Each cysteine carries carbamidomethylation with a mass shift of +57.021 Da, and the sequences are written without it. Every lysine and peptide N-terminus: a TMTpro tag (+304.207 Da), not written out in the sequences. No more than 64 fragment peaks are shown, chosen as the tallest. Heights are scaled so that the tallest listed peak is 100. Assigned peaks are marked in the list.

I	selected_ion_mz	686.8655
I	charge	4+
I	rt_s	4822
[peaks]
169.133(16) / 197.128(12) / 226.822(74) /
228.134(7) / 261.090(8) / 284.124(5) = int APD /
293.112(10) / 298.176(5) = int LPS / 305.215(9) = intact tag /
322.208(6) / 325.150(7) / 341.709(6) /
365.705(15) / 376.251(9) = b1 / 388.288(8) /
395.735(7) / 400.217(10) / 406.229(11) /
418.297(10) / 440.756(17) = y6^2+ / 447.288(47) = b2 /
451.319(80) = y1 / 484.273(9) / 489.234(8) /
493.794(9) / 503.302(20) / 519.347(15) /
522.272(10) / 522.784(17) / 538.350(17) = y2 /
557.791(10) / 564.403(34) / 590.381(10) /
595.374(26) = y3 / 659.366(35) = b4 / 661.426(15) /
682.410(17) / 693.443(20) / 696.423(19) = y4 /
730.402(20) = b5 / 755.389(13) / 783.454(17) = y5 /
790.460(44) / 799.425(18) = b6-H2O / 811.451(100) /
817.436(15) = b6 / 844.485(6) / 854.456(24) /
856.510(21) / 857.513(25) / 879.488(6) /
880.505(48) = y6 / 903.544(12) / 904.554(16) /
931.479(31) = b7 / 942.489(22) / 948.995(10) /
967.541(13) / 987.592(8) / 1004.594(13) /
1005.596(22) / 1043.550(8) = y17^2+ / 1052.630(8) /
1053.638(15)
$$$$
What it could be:
- AAPDASNISFMEVNLPSTGSK (0.99)
Formula: C107[13C]14H196N26[15N]4O39S
Monoisotopic mass: 2743.4348 Da
Precursor mass error: -0.7 ppm
Share of listed intensity explained: 35%
Cleavages seen: 12 of 20
Source protein: Cytochrome c domain-containing protein (Bd2528, Q6MK82)
Protein's organism: Bdellovibrio bacteriovorus
Residues whose order the peaks leave open: P3-D4, I8-L15
Another precursor seems to contribute: IATAEITPVYEIK [z=3] - 564.403 -> y2; 590.381 -> b3; 693.443 -> y3; 790.460 -> b5; 856.510 -> y4; 903.544 -> b6; 1004.594 -> b7; 1052.630 -> y6

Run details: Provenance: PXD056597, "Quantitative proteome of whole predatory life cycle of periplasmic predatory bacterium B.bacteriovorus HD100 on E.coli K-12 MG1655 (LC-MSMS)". The origin of the sample is Bdellovibrio bacteriovorus HD100. The sample: strain: HD100 and K-12 MG1655; material: cell pellet; genotype: wild type; medium: Ca/HEPES buffer. Digestion of the proteins employed trypsin. The data come from Orbitrap Fusion Lumos.